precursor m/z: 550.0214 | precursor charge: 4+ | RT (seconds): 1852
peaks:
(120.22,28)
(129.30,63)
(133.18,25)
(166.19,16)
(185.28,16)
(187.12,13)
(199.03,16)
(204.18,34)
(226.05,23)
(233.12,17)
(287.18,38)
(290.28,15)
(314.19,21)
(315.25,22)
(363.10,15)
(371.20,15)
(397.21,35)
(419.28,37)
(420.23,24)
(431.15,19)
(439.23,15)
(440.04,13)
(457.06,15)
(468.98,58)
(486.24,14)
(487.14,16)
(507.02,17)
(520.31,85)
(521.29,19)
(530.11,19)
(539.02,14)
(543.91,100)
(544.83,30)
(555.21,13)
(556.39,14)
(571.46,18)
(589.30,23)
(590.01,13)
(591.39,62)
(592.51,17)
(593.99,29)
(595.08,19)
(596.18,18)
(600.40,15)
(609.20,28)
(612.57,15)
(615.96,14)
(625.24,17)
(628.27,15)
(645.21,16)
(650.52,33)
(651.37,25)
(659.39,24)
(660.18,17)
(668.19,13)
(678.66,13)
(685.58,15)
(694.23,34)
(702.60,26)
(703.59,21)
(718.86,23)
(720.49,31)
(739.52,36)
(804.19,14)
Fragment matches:
y2 204.18
y4 419.28
y5 520.31
y6 591.39
y7 720.49
b5 589.30
b12^2 659.39
b13^2 739.52
b14^2 804.19
y2-NH3 187.12
y3-H2O 314.19
y3-NH3 315.25
b12-H2O^2 650.52
y5 M+1 521.29
y6 M+1 592.51
Peptide call: FSKPEPGKTMITC[Carbamidomethyl]EATSQGK [99%]
Theoretical neutral mass: 2196.0555 Da | Intensity explained: 30% | Cleavages seen: 7 of 19 | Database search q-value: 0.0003 | Protein match: Uncharacterized protein (BK022_18665, A0A1S1NXN7) | Species: Methylorubrum extorquens | Residues the ladder does not order: F1-E5, P6-T12, S17-Q18, G19-K20

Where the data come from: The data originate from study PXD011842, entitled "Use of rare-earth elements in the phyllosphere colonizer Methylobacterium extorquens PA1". Species of origin: Methylorubrum extorquens PA1. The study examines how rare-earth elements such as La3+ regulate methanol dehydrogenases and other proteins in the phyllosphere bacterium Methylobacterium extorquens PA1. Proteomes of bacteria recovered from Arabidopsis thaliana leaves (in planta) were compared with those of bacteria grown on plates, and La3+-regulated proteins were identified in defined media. Sample details: strain: PA1; material: bacterial cells. Digestion protease: trypsin. Fragmentation: HCD; instrument: Orbitrap Fusion. The fragment scans are low resolution (about ±0.5 m/z).